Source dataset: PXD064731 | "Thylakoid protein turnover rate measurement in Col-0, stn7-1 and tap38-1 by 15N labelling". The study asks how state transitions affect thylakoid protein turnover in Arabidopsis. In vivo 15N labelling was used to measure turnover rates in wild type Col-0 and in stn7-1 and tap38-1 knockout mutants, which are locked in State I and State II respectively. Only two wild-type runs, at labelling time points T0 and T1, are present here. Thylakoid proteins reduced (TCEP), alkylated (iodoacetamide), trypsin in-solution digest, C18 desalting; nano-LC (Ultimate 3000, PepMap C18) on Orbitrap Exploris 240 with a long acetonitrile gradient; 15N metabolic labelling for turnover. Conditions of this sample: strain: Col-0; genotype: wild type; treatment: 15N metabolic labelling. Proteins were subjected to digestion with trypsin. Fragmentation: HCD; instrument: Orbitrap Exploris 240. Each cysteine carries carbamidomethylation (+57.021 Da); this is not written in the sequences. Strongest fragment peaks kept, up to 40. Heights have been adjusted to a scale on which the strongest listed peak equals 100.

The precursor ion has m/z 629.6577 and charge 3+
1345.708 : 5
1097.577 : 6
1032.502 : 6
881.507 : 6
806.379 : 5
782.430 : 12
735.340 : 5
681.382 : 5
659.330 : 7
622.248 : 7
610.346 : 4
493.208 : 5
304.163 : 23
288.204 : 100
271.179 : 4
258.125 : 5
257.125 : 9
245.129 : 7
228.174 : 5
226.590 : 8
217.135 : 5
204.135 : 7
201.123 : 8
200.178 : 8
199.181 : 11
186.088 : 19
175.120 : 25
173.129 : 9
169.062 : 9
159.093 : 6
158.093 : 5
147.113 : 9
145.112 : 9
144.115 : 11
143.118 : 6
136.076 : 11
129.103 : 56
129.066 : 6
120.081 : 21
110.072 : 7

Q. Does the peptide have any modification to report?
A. Negative.

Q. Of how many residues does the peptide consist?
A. It has 18 residues.

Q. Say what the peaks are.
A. 175.120 = y1 +R, 610.346 = y6, 681.382 = y7 +A, 782.430 = y8 +T, 881.507 = y9 +V, 1097.577 = y11 +SE, 186.088 = b2 +GQ, 257.125 = b3 +A, 169.062 = b2-NH3, 158.093 = a2, 110.072 = imm. H, 120.081 = imm. F, 159.093 = imm. W

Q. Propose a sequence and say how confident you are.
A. GQAWVTFSEVTAAGHAVR
Conf.: confident, 99%

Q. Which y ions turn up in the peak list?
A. y1, y6, y7, y8, y9 and y11.

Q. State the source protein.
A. U2 small nuclear ribonucleoprotein B'' (U2B'', O22922), residues 53 to 70; it is shared, with other genes numbering 3.

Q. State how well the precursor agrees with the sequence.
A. Calculated m/z: 629.6551; error: +4.1 ppm.